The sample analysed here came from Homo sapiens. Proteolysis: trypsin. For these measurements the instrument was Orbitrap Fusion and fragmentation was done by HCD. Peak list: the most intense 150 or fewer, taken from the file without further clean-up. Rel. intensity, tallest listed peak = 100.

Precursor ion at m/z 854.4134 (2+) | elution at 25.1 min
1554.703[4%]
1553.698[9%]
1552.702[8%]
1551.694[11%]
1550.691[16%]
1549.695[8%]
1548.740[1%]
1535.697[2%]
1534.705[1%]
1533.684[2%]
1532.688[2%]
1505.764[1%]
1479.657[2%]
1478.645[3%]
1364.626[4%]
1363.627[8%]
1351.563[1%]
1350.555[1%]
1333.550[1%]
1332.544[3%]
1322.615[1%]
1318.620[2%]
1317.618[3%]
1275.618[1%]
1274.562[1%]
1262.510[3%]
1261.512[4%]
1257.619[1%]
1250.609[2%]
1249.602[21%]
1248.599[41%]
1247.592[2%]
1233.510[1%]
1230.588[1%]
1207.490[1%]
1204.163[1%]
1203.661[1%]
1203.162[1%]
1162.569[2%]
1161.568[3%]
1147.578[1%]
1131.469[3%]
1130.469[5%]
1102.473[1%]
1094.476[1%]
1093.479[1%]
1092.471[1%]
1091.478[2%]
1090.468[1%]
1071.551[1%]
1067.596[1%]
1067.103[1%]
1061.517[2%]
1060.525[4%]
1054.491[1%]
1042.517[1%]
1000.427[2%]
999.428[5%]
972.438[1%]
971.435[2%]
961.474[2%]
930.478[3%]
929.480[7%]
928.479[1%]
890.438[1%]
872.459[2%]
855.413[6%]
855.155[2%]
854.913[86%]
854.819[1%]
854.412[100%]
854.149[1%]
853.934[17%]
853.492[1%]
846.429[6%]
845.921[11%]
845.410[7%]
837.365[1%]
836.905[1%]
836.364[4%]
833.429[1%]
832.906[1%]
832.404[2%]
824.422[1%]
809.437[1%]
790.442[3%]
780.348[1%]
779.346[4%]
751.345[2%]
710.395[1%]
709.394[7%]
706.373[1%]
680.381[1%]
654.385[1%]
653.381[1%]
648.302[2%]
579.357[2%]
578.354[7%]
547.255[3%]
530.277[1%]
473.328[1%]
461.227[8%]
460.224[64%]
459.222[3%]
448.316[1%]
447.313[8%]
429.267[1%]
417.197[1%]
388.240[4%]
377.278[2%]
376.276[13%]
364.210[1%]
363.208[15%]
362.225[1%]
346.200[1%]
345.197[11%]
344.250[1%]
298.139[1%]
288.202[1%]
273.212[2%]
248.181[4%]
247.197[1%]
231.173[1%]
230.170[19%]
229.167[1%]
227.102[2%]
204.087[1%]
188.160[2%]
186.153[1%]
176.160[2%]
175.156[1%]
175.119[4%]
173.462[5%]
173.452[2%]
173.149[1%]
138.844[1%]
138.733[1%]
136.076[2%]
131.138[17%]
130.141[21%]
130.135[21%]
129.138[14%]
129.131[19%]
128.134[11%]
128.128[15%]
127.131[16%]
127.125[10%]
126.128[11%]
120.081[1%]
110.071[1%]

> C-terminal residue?
Lysine (K).

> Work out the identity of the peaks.
376.276 [y1+ +K(+229.16)], 447.313 [y2+ +A], 578.354 [y3+ +M], 709.394 [y4+ +M], 872.459 [y5+ +Y], 929.480 [y6+ +G], 1060.525 [y7+ +M], 1161.568 [y8+ +T], 1248.599 [y9+ +S], 1363.627 [y10+ +N(+0.98)], 345.197 [b1+ +(+229.16)-D], 460.224 [b2+ +N(+0.98)], 547.255 [b3+ +S], 648.302 [b4+ +T], 779.346 [b5+ +M], 836.364 [b6+ +G], 999.428 [b7+ +Y], 1130.469 [b8+ +M], 1261.512 [b9+ +M], 1332.544 [b10+ +A], 1230.588 [y9-H2O+], 751.345 [a5+], 971.435 [a7+], 1102.473 [a8+], 1233.510 [a9+], 845.410 [p-H2O++], 854.412 [p++], 136.076 [immonium Y], 230.170 [whole tag], 126.128 [reporter], 127.125 [reporter], 127.131 [reporter], 128.128 [reporter], 128.134 [reporter], 129.131 [reporter], 129.138 [reporter], 130.135 [reporter], 130.141 [reporter], 131.138 [reporter], 231.173 [whole tag isotope], 346.200 [b1+ isotope], 377.278 [y1+ isotope], 448.316 [y2+ isotope], 461.227 [b2+ isotope], 579.357 [y3+ isotope], 710.395 [y4+ isotope], 780.348 [b5+ isotope], 837.365 [b6+ isotope], 854.913 [p++ isotope], 855.413 [p++ 2nd isotope], 930.478 [y6+ isotope], 972.438 [a7+ isotope], 1000.427 [b7+ isotope], 1131.469 [b8+ isotope], 1162.569 [y8+ isotope], 1249.602 [y9+ isotope], 1250.609 [y9+ 2nd isotope], 1262.510 [b9+ isotope], 1333.550 [b10+ isotope], 1364.626 [y10+ isotope]

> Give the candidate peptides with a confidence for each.
(+229.16)-DN(+0.98)STMGYMMAK(+229.16) (confidence 0.99)

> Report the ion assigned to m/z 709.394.
Identity of m/z 709.394: y4+ - the last 4 residues (MMAK), charge 1+.

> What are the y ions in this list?
y1, y2, y3, y4, y5, y6, y7, y8, y9 and y10.

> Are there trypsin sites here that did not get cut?
None present.

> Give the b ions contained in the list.
b1, b2, b3, b4, b5, b6, b7, b8, b9 and b10.